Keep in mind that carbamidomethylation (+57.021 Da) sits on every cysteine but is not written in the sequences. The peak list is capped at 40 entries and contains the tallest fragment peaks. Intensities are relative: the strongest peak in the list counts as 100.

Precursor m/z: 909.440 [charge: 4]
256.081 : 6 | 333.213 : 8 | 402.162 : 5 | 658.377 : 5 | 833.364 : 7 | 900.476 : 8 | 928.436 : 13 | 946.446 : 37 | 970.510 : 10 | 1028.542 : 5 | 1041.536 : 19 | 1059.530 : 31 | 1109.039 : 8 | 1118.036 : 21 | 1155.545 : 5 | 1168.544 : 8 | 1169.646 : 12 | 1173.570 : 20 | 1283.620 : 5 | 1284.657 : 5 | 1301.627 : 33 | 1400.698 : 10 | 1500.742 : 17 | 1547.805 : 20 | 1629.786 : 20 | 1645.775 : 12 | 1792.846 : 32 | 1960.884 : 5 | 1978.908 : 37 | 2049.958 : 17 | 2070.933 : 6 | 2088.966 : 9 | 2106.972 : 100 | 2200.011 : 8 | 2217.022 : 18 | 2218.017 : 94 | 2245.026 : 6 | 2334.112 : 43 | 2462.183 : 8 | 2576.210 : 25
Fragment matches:
- 333.213: y3
- 970.510: y8
- 1041.536: y9
- 1169.646: y10
- 1284.657: y11
- 1500.742: y13
- 1629.786: y14
- 1792.846: y15
- 1978.908: y16
- 2049.958: y17
- 2106.972: y18
- 1118.036: y19^2+
- 2334.112: y20
- 2462.183: y21
- 2576.210: y22
- 402.162: b5
- 833.364: b9
- 946.446: b10
- 1059.530: b11
- 1173.570: b12
- 1301.627: b13
- 1400.698: b14
- 2088.966: y18-18
- 2217.022: y19-18
- 2218.017: y19-17
- 928.436: b10-18
- 1283.620: b13-18
Best match: DSAGATKDSLINQVQGAWYESEDKAHNSWLSVK, probability 0.99
Share of listed intensity explained: 87%
Cleavages seen: 18 of 32
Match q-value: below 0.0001
From protein: MSC1 protein (SMACR_07332, A0A8S8ZCX6)
Location: 93-125
Taxon: Sordaria macrospora
Neutral mass: 3633.731 Da
Order taken from the database: D1-A5, T6-S9, S21-E22, H26-L30, S31-K33

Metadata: Sample origin: Sordaria macrospora. Digestion was done with trypsin.